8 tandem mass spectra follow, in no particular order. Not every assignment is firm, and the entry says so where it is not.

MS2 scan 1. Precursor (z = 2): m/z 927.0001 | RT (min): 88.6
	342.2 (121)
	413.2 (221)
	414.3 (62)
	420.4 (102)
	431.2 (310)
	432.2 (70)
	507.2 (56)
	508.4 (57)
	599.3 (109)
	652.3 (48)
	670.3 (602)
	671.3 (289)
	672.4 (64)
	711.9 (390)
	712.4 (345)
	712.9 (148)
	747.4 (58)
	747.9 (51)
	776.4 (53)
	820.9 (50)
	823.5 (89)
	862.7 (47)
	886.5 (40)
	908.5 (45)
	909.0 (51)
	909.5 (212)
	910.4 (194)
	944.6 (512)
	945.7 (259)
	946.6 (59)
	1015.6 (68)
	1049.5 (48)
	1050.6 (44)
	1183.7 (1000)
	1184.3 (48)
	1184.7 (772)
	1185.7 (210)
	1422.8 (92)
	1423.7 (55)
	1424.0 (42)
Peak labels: b3-H2O 342.2, b4-H2O 413.2, b4-H2O isotope 414.3, b4 431.2, b4 isotope 432.2, b6 599.3, b7-H2O 652.3, b7 670.3, b7 isotope 671.3, y12++ 711.9, y13++ 747.4, y4 776.4, y15++ 862.7, b10 909.5, y6 944.6, y6 isotope 945.7, y7 1015.6, a12 1049.5, y9 1183.7, y12 1422.8, y12 isotope 1423.7
Peptide call: [Acetyl]-SETAPAAPAAPAPVEK[iTRAQ8plex] (0.99)
Organism: Rattus norvegicus
Measured neutral mass: 1851.986 Da
Stretches of unproven order: E2-T3, P5-A6, P8-A9, P11-A12, P13-K16

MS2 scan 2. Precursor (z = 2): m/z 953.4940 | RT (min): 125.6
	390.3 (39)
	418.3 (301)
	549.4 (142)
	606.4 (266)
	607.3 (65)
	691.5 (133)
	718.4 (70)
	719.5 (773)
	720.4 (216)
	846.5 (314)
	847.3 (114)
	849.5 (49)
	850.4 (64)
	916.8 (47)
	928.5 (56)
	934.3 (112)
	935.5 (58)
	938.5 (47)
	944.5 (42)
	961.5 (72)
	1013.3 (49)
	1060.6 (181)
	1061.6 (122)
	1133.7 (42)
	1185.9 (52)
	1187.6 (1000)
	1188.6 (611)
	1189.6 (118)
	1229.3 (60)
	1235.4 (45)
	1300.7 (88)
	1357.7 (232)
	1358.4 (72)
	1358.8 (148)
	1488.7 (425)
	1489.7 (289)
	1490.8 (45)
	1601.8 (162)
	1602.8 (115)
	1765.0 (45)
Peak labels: a1 390.3, b1 418.3, b2 549.4, b3 606.4, b3 isotope 607.3, a4 691.5, b4 719.5, b4 isotope 720.4, y7 846.5, y7 isotope 847.3, b6-NH3 928.5, y8 961.5, b7 1060.6, b7 isotope 1061.6, y10 1187.6, y10 isotope 1188.6, y11 1300.7, y12 1357.7, y13 1488.7, y13 isotope 1489.7, b12-NH3 1601.8, b12-NH3 isotope 1602.8
Peptide call: [iTRAQ8plex]-IMGIPEDEQMGLLR (0.99)
Organism: Rattus norvegicus
Measured neutral mass: 1904.973 Da
Stretches of unproven order: P5-E6, E8-R14

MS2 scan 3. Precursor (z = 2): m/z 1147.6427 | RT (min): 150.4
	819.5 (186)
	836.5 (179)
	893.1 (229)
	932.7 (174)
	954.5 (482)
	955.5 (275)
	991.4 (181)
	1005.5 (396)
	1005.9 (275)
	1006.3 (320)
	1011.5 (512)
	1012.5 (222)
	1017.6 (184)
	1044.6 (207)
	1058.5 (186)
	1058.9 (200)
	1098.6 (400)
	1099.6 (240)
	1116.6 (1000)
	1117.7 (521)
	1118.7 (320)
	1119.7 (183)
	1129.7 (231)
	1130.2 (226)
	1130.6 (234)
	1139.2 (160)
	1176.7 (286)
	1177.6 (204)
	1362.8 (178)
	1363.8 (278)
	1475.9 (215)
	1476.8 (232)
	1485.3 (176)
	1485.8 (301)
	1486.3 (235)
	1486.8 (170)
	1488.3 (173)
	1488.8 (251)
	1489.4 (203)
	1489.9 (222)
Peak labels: b5 819.5, y7 836.5, b6 932.7, y9-H2O 1044.6, y10 1176.7, y10 isotope 1177.6, y12 1362.8, y13 1475.9, y13 isotope 1476.8
Peptide call: [iTRAQ8plex]-QATTIIADNIIFLSDQAR (0.60)
Measured neutral mass: 2293.271 Da

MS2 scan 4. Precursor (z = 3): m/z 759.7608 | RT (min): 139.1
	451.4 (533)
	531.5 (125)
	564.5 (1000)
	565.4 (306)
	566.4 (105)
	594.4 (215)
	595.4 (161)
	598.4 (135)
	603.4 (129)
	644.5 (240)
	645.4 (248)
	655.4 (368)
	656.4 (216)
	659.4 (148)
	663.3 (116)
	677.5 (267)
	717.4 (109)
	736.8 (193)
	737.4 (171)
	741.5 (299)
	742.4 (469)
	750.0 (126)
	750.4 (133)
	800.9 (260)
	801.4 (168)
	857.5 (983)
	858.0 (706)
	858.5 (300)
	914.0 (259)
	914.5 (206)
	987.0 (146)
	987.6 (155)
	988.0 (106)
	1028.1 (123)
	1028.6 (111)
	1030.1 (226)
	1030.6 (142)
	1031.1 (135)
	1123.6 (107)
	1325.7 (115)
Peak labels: y1 451.4, b2 531.5, y2 564.5, y2 isotope 565.4, y8++ or y3-H2O 659.4, b9++ 663.3, y3 677.5, y9++ 717.4, b10++ 736.8, b11++ 800.9, b12++ 857.5, b13++ 914.0, b7 1123.6, b9 1325.7
Peptide call: [iTRAQ8plex]-IISNLDYSDFQIIK[iTRAQ8plex] (0.99)
Organism: Rattus norvegicus
Measured neutral mass: 2276.261 Da
Stretches of unproven order: I1-I2, S3-L5, D6-Y7, S8-D9

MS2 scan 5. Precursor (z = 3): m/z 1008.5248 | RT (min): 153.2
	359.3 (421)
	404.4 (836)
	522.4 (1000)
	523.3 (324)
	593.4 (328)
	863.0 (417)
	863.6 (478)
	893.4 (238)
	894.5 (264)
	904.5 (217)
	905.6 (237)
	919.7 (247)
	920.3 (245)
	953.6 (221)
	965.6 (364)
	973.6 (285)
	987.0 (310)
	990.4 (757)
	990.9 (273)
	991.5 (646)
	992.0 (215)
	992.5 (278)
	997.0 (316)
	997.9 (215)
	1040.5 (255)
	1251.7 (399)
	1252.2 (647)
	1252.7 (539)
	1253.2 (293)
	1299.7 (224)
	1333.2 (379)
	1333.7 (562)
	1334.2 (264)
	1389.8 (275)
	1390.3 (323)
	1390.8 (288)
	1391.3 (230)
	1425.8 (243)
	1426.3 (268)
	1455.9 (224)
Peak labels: y3 359.3, b1 404.4, y4 522.4, y4 isotope 523.3, y5 593.4, b14++ 863.0, b15-H2O++ 919.7, y9 953.6, y10 1040.5, b22++ 1251.7, y12 1299.7, b23++ 1333.2, b24++ 1389.8
Peptide call: [iTRAQ8plex]-VPPETIDSVIVGNVMQSSSDAAYLAR (0.90)
Organism: Rattus norvegicus
Measured neutral mass: 3022.553 Da
Stretches of unproven order: P2-V14, M15-Q16, S18-A21, A25-R26

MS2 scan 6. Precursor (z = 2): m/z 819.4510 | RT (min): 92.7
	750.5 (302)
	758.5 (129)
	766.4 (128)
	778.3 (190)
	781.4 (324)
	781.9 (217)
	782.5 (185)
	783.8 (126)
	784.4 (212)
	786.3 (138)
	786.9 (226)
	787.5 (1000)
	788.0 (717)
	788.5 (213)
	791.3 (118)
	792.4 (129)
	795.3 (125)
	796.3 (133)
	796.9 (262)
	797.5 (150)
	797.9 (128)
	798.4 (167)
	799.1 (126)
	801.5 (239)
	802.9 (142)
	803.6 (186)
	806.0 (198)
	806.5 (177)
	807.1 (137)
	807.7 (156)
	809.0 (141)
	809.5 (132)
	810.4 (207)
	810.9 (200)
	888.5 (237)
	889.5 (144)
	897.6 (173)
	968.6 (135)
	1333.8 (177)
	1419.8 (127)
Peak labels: y4 750.5, precursor-H2O++ 810.4, b5 888.5, b5 isotope 889.5, y5 897.6, y6 968.6
Peptide call: [iTRAQ8plex]-M[Oxidation]FAAFPTTK[iTRAQ8plex] (0.90)
Measured neutral mass: 1636.887 Da
Stretches of unproven order: M1-A3, P6-K9

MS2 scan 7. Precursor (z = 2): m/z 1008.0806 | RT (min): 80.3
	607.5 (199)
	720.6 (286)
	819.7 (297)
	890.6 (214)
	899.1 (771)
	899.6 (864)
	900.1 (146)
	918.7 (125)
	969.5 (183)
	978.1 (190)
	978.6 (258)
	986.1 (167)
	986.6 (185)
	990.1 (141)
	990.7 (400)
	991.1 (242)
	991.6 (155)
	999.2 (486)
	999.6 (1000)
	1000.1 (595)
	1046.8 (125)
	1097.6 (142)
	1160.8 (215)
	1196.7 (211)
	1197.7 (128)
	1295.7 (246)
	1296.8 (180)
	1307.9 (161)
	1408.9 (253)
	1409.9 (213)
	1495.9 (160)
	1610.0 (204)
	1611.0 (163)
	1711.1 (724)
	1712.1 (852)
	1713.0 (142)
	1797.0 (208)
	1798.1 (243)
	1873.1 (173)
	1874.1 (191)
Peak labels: y2 607.5, y3 720.6, y4 819.7, y5 918.7, b6 969.5, precursor-H2O++ 999.2, y6 1046.8, b7 1097.6, y7 1160.8, b8 1196.7, b8 isotope 1197.7, b9 1295.7, b9 isotope 1296.8, y8 1307.9, y9 or b10 1408.9, y10 1495.9, y11 1610.0, y11 isotope 1611.0
Peptide call: [iTRAQ8plex]-TNSTFNQVVLK[iTRAQ8plex]R (0.99)
Measured neutral mass: 2014.147 Da
Stretches of unproven order: S3-T4, K11-R12

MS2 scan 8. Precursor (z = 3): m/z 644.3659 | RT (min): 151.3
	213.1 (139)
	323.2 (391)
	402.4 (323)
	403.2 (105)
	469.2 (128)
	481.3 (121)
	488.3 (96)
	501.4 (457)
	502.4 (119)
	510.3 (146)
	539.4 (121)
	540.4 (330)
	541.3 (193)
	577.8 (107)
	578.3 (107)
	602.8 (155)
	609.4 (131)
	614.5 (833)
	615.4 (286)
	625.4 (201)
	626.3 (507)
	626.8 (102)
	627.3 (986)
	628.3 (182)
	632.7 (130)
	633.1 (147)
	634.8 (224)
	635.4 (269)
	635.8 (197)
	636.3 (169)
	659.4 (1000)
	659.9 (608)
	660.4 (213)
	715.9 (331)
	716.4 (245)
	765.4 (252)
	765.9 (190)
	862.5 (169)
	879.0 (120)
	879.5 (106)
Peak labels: y3 402.4, y3 isotope 403.2, y4 501.4, y4 isotope 502.4, b8++ 602.8, y5 614.5, y5 isotope 615.4, b9++ 659.4, b10++ 715.9, b11++ 765.4, b5 862.5, b13++ 879.0
Peptide call: [iTRAQ8plex]-NLNSEIDNILVNLR (0.90)
Organism: Rattus norvegicus
Measured neutral mass: 1930.076 Da
Stretches of unproven order: N1-E5, I6-N8, N12-L13

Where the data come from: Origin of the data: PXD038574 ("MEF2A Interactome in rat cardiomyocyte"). The analysed material came from Rattus norvegicus. Affinity purification of Flag-tagged MEF2A from primary neonatal rat cardiomyocytes was used to define the MEF2A interactome. Recorded for this sample: strain: Sprague Dawley; material: primary neonatal cardiomyocytes; treatment: anti-Flag immunoprecipitation; medium: DMEM/F12 with 10% fetal bovine serum; mixed conditions: 3 Flag-MEF2A transfected and 3 non-transfected control IPs. The sample was digested using trypsin. Which instrument and fragmentation? Orbitrap Fusion and CID. Fragments were measured at unit resolution, so match them within 0.5 m/z.